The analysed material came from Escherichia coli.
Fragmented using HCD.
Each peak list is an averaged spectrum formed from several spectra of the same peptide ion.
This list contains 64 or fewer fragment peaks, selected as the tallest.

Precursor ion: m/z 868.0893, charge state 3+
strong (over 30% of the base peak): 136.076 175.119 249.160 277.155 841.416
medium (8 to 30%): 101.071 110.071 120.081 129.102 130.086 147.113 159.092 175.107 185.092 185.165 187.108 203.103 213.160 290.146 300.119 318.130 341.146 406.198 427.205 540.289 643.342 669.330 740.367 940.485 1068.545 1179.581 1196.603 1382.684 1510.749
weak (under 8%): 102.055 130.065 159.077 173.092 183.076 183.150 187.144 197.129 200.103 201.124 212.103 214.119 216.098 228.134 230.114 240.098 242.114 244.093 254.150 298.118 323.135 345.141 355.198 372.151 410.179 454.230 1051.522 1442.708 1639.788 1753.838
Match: YIEAGTLTNEQWQQVTAELHDR - confident, 99%
Modifications: none; Molecular formula: C113H172N32O39; Backbone bonds with an ion: 16 of 21; Protein: Phosphoribosylformylglycinamidine synthase (purL, P15254); Protein positions: 113-134; Protein's organism: Escherichia coli; Residues whose order the peaks leave open: Y1-I2, A4-T8
Ions assigned:
mz,ion
175.12,y1
290.15,y2
427.21,y3
540.29,y4
669.33,y5
740.37,y6
841.42,y7
940.49,y8
1068.55,y9
1196.60,y10
1382.68,y11
1510.75,y12
1639.79,y13
1753.84,y14
277.16,b2
406.20,b3
410.18,y3-NH3
1051.52,y9-NH3
1179.58,y10-NH3
249.16,a2
159.08,internal-GT
173.09,internal-TA
201.12,internal-VT
212.10,internal-AGT-H2O
216.10,internal-TN
228.13,internal-QV
230.11,internal-AGT
244.09,internal-NE
345.14,internal-TNE
372.15,internal-NEQ
101.07,imm. Q
102.06,imm. E
110.07,imm. H
136.08,imm. Y
159.09,imm. W